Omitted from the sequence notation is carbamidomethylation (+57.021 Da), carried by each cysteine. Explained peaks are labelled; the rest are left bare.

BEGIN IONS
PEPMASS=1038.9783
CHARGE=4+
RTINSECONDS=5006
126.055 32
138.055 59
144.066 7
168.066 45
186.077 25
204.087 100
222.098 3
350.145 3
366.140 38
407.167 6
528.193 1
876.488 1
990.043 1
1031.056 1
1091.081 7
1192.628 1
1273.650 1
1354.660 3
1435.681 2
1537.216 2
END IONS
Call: no confident match
Measured neutral mass: 4151.884 Da

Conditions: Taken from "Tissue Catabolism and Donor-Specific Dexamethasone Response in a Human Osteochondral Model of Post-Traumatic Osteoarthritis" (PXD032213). The sample material stems from Homo sapiens. Experimental condition: material: articular cartilage; clinical group: normal (Collins grade 0-1); treatment: no treatment; time: 21 days culture; medium: low-glucose phenol red-free DMEM. The digest was prepared with trypsin. Acquisition: HCD on Q Exactive HF-X.